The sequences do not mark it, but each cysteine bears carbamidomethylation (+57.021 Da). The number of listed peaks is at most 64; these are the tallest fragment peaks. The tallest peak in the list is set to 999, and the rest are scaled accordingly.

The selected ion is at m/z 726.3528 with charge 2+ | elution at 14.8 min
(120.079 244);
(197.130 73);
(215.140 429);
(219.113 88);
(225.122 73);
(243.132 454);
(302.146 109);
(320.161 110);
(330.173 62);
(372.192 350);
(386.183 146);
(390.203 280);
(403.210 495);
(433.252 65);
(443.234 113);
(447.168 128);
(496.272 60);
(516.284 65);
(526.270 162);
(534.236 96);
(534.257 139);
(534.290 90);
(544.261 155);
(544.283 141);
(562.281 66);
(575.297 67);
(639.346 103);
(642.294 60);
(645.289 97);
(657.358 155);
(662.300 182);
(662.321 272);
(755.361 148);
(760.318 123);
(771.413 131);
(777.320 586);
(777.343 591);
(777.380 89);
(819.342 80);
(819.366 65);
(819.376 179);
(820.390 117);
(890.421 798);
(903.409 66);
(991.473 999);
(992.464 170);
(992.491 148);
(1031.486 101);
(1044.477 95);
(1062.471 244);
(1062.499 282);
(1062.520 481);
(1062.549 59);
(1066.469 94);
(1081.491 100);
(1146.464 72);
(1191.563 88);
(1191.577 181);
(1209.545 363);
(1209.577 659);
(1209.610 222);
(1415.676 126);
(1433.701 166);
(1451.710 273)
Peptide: EIFATIDQMPMR [near certain]
Mods: none | Molecular formula: C63H102N16O19S2 | Matched intensity: 59% | Observed mass: 1450.691 Da
Fragment matches: {"imm F": 120.08, "a2": 215.14, "FA internal": 219.11, "b2-H2O": 225.12, "b2": 243.13, "FAT internal": 320.16, "b3-H2O": 372.19, "y3-NH3": 386.18, "b3": 390.20, "y3": 403.21, "b4-H2O": 443.23, "y4": 534.26, "a5": 534.29, "b5-H2O": 544.28, "b5": 562.28, "y5-NH3": 645.29, "b6-H2O": 657.36, "y5": 662.32, "y6-NH3": 760.32, "y6": 777.34, "y7": 890.42, "y8": 991.47, "b9-H2O": 1031.49, "y9-H2O": 1044.48, "y9": 1062.50, "y10-H2O": 1191.56, "y10": 1209.58, "prec": 1451.71}

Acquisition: The sample comes from Pseudomonas syringae. enzyme=trypsin. Spectra were acquired on TripleTOF 5600.